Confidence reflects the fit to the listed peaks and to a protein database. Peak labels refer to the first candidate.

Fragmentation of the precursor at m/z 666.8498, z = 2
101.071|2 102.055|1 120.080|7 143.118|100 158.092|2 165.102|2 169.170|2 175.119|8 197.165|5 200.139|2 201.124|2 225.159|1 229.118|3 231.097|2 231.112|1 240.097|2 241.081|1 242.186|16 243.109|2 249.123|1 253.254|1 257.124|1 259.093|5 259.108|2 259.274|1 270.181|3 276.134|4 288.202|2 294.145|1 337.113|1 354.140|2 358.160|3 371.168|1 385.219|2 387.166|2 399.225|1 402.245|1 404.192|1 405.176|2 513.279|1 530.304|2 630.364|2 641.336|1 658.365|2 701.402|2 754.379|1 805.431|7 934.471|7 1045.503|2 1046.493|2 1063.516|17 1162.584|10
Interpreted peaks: imm. Q = 101.071, imm. E = 102.055, imm. F = 120.080, a1 = 143.118, y1-17 = 158.092, y1 = 175.119, int. VE-28 = 201.124, int. VE = 229.118, int. EE-28 = 231.097, int. EE-18 = 241.081, a2 = 242.186, int. QN = 243.109, int. QQ = 257.124, int. EE = 259.093, b2 = 270.181, int. FQ = 276.134, y2 = 288.202, int. VEE = 358.160, int. QQN = 371.168, y3-17 = 385.219, int. EFQ-18 = 387.166, b3 = 399.225, y3 = 402.245, int. FQQ = 404.192, int. EFQ = 405.176, y4-17 = 513.279, y4 = 530.304, y5-17 = 641.336, y5 = 658.365, y6 = 805.431, y7 = 934.471, b8 = 1045.503, y8-17 = 1046.493, y8 = 1063.516, y9 = 1162.584
Proposed peptide: (cam)-IVEEFQQNLR
Match probability: 90%
PTMs: carbamidomethylation on the N-terminus
Formula: C58H93N17O19
Calculated monoisotopic mass: 1331.6834 Da
Precursor mass error: +1.3 ppm
Intensity explained: 88%
Protein match: Arachidonate 5-lipoxygenase (MGAL_10B037563, A0A8B6EVT8)
Taxon: Mytilus galloprovincialis
Neutral mass: 1331.685 Da

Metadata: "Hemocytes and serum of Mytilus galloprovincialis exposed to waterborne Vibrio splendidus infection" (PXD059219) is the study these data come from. The sample was taken from Mytilus galloprovincialis. The sample: run type: fraction series; material: hemocytes; tmt mix: 5 control and 5 Vibrio splendidus infected pools; fraction: high pH fraction 1. Protease for the digest: trypsin. Run on LTQ Orbitrap Elite.